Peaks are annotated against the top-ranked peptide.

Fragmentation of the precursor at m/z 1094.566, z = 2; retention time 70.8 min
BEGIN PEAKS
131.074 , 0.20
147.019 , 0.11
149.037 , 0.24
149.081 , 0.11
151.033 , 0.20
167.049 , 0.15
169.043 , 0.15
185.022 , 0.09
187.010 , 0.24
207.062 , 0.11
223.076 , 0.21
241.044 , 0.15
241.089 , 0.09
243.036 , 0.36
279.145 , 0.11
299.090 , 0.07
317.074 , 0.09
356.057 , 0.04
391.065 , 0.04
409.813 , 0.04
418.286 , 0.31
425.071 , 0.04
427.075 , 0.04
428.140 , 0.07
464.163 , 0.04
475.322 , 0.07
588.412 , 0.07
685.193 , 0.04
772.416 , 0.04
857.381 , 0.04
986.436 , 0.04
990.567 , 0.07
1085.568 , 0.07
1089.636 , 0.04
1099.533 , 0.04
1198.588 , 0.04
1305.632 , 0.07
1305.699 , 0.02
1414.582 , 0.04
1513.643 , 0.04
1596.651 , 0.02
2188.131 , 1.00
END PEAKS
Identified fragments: y7 = 857.38; y10 +VIE = 1198.59; b2 +[iTRAQ8plex]-IG = 475.32; b3 +L = 588.41; b7 = 990.57; b8 +V = 1089.64; parent-H2O^2+ = 1085.57
Candidate: [iTRAQ8plex]-IGLSVSEVIEGYEIAC[Methylthio]R
Confidence in the match: fairly high
Elemental formula: C88[13C]7H158N23[15N]O30S2 | Cleavages seen: 5 of 16 | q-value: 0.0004 | Source protein: T-complex protein 1 subunit theta (CCT8, P50990) | Position in protein: 121-137 | Precursor neutral mass: 2187.117 Da | Order taken from the database: I1-G2, S4-E7, I9-E10, G11-R17

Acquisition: Organism of origin: Homo sapiens. Recorded for this sample: strain: Calu-3; material: cells. Peptides were produced with trypsin as the protease. Acquired on TripleTOF 5600.